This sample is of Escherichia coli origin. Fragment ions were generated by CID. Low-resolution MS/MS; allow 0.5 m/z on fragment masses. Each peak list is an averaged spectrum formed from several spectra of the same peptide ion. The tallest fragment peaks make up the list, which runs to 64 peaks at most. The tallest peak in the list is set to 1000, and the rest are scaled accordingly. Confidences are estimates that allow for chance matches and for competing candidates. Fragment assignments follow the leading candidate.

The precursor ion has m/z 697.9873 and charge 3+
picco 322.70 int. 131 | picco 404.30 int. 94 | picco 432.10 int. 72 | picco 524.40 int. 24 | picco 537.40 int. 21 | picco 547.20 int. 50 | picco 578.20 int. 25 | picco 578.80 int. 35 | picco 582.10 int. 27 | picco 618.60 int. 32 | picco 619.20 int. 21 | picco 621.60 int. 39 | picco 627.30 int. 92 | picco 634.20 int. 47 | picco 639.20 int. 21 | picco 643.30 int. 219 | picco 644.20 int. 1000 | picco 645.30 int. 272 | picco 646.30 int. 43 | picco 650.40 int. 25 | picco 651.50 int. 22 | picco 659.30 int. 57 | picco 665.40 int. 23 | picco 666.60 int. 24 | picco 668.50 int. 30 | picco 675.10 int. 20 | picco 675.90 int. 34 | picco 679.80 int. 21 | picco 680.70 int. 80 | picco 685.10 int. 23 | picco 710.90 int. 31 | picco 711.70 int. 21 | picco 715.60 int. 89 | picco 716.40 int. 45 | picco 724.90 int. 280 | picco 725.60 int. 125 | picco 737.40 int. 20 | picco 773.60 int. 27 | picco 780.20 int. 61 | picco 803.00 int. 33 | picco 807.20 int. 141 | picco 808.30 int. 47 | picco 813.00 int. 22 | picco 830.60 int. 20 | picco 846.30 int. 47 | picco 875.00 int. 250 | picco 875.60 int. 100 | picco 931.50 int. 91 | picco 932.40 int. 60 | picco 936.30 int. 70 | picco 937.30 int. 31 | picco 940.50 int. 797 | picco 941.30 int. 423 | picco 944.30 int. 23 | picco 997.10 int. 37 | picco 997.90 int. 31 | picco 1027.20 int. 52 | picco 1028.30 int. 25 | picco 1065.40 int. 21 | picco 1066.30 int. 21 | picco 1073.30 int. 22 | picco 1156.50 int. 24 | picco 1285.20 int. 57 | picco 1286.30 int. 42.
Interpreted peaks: y6++ at 322.70 | y7++ at 404.30 | y4 at 432.10 | y5 at 547.20 | b11++ at 578.80 | b6 at 619.20 | y17+++ or y6-NH3 at 627.30 | b12++ at 643.30 | y6 at 644.20 | y6 iso1 at 645.30 | b13-H2O++ at 715.60 | b13++ at 724.90 | y13++ at 737.40 | y7 at 807.20 | y7 iso1 at 808.30 | y15++ at 846.30 | y16++ at 875.00 | y17-H2O++ at 931.50 | y8 at 936.30 | y8 iso1 at 937.30 | y17++ at 940.50 | y9 at 1065.40 | b11 at 1156.50
Hits:
* VLMGSMHTGLEEYPDGAER	0.99
Modifications: none
Formula: C88H138N24O31S2
Calculated mass: 2090.9401 Da
Intensity explained: 67%